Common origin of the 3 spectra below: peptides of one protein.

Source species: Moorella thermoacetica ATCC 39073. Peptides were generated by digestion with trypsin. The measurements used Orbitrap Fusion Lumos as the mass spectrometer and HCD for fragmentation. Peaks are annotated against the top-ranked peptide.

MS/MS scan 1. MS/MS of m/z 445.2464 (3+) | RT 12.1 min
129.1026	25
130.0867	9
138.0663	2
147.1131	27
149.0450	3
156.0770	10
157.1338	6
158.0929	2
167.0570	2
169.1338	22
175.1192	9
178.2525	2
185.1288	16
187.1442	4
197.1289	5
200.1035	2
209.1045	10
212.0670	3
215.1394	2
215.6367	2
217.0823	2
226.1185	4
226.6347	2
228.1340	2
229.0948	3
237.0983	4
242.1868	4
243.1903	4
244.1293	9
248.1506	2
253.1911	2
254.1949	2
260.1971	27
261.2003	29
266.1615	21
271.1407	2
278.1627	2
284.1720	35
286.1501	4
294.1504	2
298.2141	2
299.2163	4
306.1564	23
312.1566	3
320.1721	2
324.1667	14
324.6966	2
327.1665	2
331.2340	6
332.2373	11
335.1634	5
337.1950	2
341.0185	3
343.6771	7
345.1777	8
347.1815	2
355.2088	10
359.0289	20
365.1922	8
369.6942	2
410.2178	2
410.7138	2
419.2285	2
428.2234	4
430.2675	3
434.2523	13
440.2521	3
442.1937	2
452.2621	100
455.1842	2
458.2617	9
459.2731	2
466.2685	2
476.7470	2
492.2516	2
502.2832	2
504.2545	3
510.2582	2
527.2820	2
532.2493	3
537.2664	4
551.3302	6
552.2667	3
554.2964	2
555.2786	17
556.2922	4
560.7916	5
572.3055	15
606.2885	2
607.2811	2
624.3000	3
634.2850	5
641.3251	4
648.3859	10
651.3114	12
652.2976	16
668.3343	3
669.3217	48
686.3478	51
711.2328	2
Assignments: 129.1026 is y1-H2O; 130.0867 is y1-NH3; 147.1131 is y1; 169.1338 is int PV-CO; 187.1442 is int TL-CO; 197.1289 is int PV; 209.1045 is int AH; 215.1394 is int TL; 217.0823 is int DT; 226.1185 is b2-H2O; 226.6347 is y4^2; 228.1340 is int LN; 229.0948 is int NN; 244.1293 is b2; 266.1615 is y2-H2O; 284.1720 is y2; 306.1564 is int PAH; 324.6966 is y6^2; 327.1665 is b3-H2O; 335.1634 is b6-NH3^2; 343.6771 is b6^2; 345.1777 is b3; 355.2088 is y3; 430.2675 is a4; 434.2523 is y4-H2O; 440.2521 is b4-H2O; 452.2621 is y4; 458.2617 is b4; 551.3302 is y5; 554.2964 is b5-H2O; 555.2786 is b5-NH3; 572.3055 is b5; 648.3859 is y6; 668.3343 is b6-H2O; 669.3217 is b6-NH3; 686.3478 is b6
Likeliest peptide: KDTLNNPVPAHK - firm, 99%

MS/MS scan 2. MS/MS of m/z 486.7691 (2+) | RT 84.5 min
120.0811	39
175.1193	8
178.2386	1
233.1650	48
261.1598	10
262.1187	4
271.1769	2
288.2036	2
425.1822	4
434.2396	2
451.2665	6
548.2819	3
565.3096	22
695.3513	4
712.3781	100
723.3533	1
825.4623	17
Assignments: 120.0811 is Imm-F; 175.1193 is y1; 233.1650 is a2; 261.1598 is b2; 262.1187 is int FN; 271.1769 is y2-NH3; 288.2036 is y2; 425.1822 is int FNY; 434.2396 is y3-NH3; 451.2665 is y3; 548.2819 is y4-NH3; 565.3096 is y4; 695.3513 is y5-NH3; 712.3781 is y5; 825.4623 is y6
Likeliest peptide: FLFNYLR - firm, 99%

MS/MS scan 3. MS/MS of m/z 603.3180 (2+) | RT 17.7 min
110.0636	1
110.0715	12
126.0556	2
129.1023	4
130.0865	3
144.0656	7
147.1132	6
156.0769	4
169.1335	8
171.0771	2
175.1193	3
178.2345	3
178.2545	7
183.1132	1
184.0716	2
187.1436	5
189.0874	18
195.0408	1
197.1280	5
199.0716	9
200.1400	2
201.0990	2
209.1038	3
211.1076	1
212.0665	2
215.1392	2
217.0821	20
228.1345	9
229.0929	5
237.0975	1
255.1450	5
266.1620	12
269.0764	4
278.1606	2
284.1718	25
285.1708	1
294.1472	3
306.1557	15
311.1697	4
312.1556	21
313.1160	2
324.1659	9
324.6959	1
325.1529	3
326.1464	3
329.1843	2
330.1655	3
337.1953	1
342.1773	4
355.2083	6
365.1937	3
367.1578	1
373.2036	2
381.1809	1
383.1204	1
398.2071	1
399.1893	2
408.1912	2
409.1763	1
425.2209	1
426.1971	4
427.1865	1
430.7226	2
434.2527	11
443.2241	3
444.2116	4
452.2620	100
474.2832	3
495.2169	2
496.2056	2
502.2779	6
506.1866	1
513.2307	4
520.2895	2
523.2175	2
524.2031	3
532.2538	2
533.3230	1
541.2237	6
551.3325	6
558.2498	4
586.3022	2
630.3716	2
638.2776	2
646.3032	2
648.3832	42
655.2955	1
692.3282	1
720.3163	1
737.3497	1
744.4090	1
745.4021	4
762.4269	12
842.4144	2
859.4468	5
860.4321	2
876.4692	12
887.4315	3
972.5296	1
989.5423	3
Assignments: 110.0715 is Imm-H; 129.1023 is y1-H2O; 130.0865 is y1-NH3; 147.1132 is y1; 169.1335 is int PV-CO; 187.1436 is int TL-CO; 189.0874 is a2; 197.1280 is int PV; 199.0716 is b2-H2O; 200.1400 is int LN-CO; 201.0990 is int NN-CO; 209.1038 is int AH; 215.1392 is int TL; 217.0821 is b2; 228.1345 is int LN; 229.0929 is int NN; 266.1620 is y2-H2O; 284.1718 is y2; 306.1557 is int PAH; 311.1697 is int NPV; 312.1556 is b3-H2O; 324.6959 is y6^2; 326.1464 is int NNP; 329.1843 is int TLN; 330.1655 is b3; 342.1773 is int LNN; 355.2083 is y3; 373.2036 is y7-NH3^2; 426.1971 is b4-H2O; 427.1865 is b4-NH3; 434.2527 is y4-H2O; 443.2241 is int TLNN; 444.2116 is b4; 452.2620 is y4; 502.2779 is int PVPAH; 541.2237 is b5-NH3; 551.3325 is y5; 558.2498 is b5; 638.2776 is b6-NH3; 648.3832 is y6; 655.2955 is b6; 737.3497 is b7-NH3; 745.4021 is y7-NH3; 762.4269 is y7; 859.4468 is y8-NH3; 876.4692 is y8; 972.5296 is y9-NH3; 989.5423 is y9
Likeliest peptide: DTLNNPVPAHK - firm, 99%

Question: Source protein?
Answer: DoxX (Moth_0024, Q2RMH5).

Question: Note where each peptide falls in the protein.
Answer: FLFNYLR (149-155), KDTLNNPVPAHK (159-170), DTLNNPVPAHK (160-170).

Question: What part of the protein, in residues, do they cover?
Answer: Out of 170 residues, 19; that is 11%.